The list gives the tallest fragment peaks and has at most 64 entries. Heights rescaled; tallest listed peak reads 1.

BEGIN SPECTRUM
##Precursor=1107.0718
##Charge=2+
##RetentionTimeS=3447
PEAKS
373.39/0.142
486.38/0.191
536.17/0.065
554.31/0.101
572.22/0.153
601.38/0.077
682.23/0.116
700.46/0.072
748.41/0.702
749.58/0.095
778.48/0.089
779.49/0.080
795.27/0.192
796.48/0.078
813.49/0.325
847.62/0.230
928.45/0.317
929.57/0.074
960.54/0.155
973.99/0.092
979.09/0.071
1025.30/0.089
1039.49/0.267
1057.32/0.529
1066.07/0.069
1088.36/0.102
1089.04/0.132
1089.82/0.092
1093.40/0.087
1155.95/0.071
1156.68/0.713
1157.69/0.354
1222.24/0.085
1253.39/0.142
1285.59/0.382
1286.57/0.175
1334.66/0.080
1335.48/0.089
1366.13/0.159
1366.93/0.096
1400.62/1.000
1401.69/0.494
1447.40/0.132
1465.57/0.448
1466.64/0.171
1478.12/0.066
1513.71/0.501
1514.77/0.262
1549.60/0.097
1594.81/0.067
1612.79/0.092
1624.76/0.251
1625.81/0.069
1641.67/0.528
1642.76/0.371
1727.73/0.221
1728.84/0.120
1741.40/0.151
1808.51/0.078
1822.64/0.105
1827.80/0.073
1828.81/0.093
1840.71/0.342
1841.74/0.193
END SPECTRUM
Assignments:
| m/z | ion |
|---|---|
| 373.39 | y3 +PEK |
| 486.38 | y4 +L |
| 601.38 | y5 +D |
| 748.41 | y6 +F |
| 847.62 | y7 +V |
| 960.54 | y8 +L |
| 1156.68 | y10 +PV |
| 1285.59 | y11 +E |
| 1400.62 | y12 +D |
| 1513.71 | y13 +I |
| 1641.67 | y14 +Q |
| 1827.80 | y16 +SV |
| 979.09 | y17^2+ +E |
| 572.22 | b7 |
| 700.46 | b8 +Q |
| 813.49 | b9 +I |
| 928.45 | b10 +D |
| 1057.32 | b11 +E |
| 1253.39 | b13 +PV |
| 1465.57 | b15 +LV |
| 1612.79 | b16 +F |
| 1727.73 | b17 +D |
| 1840.71 | b18 +L |
| 1624.76 | y14-NH3 |
| 554.31 | b7-H2O |
| 682.23 | b8-H2O |
| 795.27 | b9-H2O |
| 1039.49 | b11-H2O |
| 1594.81 | b16-H2O |
| 749.58 | y6 isotope |
| 929.57 | b10 isotope |
| 1157.69 | y10 isotope |
| 1286.57 | y11 isotope |
| 1401.69 | y12 isotope |
| 1466.64 | b15 isotope |
| 1514.77 | y13 isotope |
| 1625.81 | y14-NH3 isotope |
| 1642.76 | y14 isotope |
| 1728.84 | b17 isotope |
| 1828.81 | y16 isotope |
| 1841.74 | b18 isotope |
Best candidate: GAGAESVQIDEPVLVFDLPEK
Chance of being right: 99%
Molecular formula: C99H157N23O34; Precursor mass error: +1.2 ppm; Residues whose order the peaks leave open: G1-A4, S6-V7, P12-V13, P19-K21

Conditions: The sample comes from Verticillium longisporum. Recorded for this sample: strain: Vl43; material: culture supernatant (exoproteome); medium: simulated xylem medium; time: 4 days in test medium after 4 days pre-culture. Proteolysis was carried out with trypsin. Note that the data were acquired on LTQ Orbitrap Velos with CID fragmentation. Expect fragment mass errors of up to 0.5 m/z.